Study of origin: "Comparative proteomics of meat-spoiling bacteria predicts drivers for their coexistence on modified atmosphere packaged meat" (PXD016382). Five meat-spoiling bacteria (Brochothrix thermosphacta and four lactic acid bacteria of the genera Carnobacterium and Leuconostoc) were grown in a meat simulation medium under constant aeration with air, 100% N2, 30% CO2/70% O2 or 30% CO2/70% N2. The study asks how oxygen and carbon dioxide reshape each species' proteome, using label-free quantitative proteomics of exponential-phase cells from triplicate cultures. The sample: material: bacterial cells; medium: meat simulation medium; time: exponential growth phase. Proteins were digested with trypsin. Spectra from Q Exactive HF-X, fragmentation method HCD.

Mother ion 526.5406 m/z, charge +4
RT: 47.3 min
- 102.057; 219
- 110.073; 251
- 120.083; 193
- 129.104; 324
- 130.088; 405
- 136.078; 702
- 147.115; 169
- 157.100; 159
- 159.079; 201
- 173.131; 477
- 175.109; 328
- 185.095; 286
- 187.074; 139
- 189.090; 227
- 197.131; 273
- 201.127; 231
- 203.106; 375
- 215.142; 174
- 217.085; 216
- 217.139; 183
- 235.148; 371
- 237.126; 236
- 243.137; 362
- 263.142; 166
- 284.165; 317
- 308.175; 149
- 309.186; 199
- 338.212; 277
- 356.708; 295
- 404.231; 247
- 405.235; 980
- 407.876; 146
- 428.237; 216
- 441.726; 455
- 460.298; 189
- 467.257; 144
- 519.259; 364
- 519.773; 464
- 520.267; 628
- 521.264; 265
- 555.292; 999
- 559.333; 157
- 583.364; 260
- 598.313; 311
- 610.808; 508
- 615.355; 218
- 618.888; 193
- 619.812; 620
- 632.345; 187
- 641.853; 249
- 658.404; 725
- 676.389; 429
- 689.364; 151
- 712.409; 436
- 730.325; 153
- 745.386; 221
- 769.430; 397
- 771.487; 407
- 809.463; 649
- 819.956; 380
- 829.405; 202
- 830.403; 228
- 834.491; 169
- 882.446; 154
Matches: {"TTVYTGEDALGHLATIANKK": "90%"}
Calculated mass: 2102.1008 Da | Intensity explained: 24% | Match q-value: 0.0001 | Organism: Brochothrix thermosphacta
Peak labels:
Imm-E	102.06
Imm-H	110.07
y(1)-H2O	129.10
y(1)-NH3	130.09
Imm-Y	136.08
y(1)	147.12
a(2)	175.11
b(2)-H2O	185.10
b(2)	203.11
b(3)-H2O	284.17
LGH internal	308.18
y(4)	460.30
y(11)++	583.36
y(12)++	618.89
y(15)++	769.43
y(16)++	819.96
Apparently also in the isolation window: KPFSVVIPPPNVTGK, charge 3, m/z 527.32; its peaks: b(5) 559.33, y(6) 615.36, b(6) 658.40, y(7) 712.41, b(7) 771.49, y(8) 809.46